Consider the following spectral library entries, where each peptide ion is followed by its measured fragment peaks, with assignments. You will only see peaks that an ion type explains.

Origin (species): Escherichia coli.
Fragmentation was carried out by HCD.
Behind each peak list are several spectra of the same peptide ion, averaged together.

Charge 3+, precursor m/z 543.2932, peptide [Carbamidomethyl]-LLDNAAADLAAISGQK
```text
- 115.09 ... 0.061 <internal-AA-CO>
- 129.10 ... 0.183 <y1-H2O>
- 130.09 ... 0.084 <y1-NH3>
- 143.08 ... 0.075 <internal-AA>
- 143.12 ... 0.648 <a1>
- 145.06 ... 0.076 <internal-SG>
- 147.11 ... 0.153 <y1>
- 157.13 ... 0.140 <internal-LA-CO>
- 171.11 ... 0.053 <b1>
- 185.13 ... 0.110 <internal-LA>
- 186.09 ... 0.060 <internal-NA>
- 187.07 ... 0.155 <internal-AD>
- 201.12 ... 0.214 <internal-IS>
- 229.12 ... 0.086 <internal-LD>
- 230.08 ... 0.057 <internal-DN>
- 256.17 ... 0.057 <internal-LAA>
- 256.20 ... 0.432 <a2>
- 257.16 ... 0.054 <y2-H2O>
- 258.11 ... 0.096 <internal-AAD>
- 258.15 ... 0.123 <y2-NH3>
- 273.12 ... 0.109 <internal-SGQ>
- 275.17 ... 0.088 <y2>
- 284.20 ... 0.186 <b2>
- 300.16 ... 0.102 <internal-ADL>
- 301.12 ... 0.118 <internal-DNA>
- 332.19 ... 0.292 <y3>
- 371.19 ... 0.047 <internal-AADL>
- 372.15 ... 0.055 <internal-DNAA>
- 399.23 ... 0.133 <b3>
- 402.20 ... 0.066 <y4-NH3>
- 419.23 ... 0.675 <y4>
- 513.27 ... 0.296 <b4>
- 532.31 ... 0.427 <y5>
- 567.28 ... 0.073 <b5-NH3>
- 584.31 ... 1.000 <b5>
- 586.32 ... 0.073 <y6-NH3>
- 603.35 ... 0.767 <y6>
- 638.32 ... 0.157 <b6-NH3>
- 655.34 ... 0.356 <b6>
- 674.39 ... 0.786 <y7>
- 726.38 ... 0.092 <b7>
- 787.47 ... 0.113 <y8>
- 824.38 ... 0.050 <b8-NH3>
- 902.50 ... 0.101 <y9>
- 973.54 ... 0.062 <y10>
```
Probability: 99%